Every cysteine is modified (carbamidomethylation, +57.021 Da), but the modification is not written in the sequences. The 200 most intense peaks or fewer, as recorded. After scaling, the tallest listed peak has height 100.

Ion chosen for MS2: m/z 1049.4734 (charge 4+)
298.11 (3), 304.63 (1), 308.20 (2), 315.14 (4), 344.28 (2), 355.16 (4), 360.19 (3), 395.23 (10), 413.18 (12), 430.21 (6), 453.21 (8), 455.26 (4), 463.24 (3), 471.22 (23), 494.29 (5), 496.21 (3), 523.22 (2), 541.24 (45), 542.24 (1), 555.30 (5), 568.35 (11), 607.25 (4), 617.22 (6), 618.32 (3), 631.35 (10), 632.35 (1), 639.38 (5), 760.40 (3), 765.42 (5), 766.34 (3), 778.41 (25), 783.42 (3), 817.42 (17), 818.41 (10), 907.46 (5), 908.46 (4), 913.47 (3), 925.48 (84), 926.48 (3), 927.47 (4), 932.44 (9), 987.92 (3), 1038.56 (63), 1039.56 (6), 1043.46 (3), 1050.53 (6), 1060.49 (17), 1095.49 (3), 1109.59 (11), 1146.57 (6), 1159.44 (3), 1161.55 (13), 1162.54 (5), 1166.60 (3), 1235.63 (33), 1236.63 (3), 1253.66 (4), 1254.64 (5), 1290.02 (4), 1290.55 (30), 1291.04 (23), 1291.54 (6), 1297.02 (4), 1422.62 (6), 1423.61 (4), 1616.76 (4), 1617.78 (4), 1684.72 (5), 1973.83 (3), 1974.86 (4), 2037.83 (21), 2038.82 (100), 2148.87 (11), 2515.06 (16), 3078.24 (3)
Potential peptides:
#1 SPGTQPPLFIAGSFSEPEWQPQEM(ox)DCTTGADGEHVFTK, 98%
Elemental formula: C184H268N46O63S2 | Theoretical neutral mass: 4193.8623 Da | Error: +0.5 ppm | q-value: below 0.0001 | Protein: AMP-activated protein kinase glycogen-binding domain-containing protein (SMACR_07073, A0A8S8ZLW7) | Position in protein: 14-51 | Stretches of unproven order: S1-Q5, P6-L8, F14-E16, P17-Q20, P21-E23, M24-D25, C26-T27, G29-A30, F36-K38
Fragment annotation: 395.23 = y3; 494.29 = y4; 631.35 = y5; 760.40 = y6; 817.42 = y7; 932.44 = y8; 1060.49 = y10; 1161.55 = y11; 1422.62 = y13; 1684.72 = y15; 2038.82 = y18; 1290.02 = y22(2+); 471.22 = b5; 778.41 = b8; 925.48 = b9; 1038.56 = b10; 1109.59 = b11; 1166.60 = b12; 1253.66 = b13; 1616.76 = b16; 1043.46 = y10-NH3; 2148.87 = y19-H2O; 2515.06 = y22-CH4SO; 453.21 = b5-H2O; 907.46 = b9-H2O; 1235.63 = b13-H2O; 308.20 = int(PPL); 315.14 = int(WQ); 355.16 = int(PQE); 413.18 = int(PEW); 455.26 = int(PPLF); 541.24 = int(PEWQ); 568.35 = int(PPLFI); 617.22 = int(PQEM(ox)D); 639.38 = int(PPLFIA); 542.24 = int(PEWQ)+i; 632.35 = y5+i; 926.48 = b9+i; 1039.56 = b10+i; 1236.63 = b13-H2O+i; 1423.61 = y13+i

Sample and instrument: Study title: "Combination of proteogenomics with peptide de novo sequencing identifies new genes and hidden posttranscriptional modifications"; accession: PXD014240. Organism: Sordaria macrospora. Recorded for this sample: strain: R19027 (wild type); genotype: wild type; genome: PRJNA391581; material: mycelium; time: 7 days; medium: BMM liquid medium; method: trypsin digestion, pH 8. Proteins were digested with trypsin.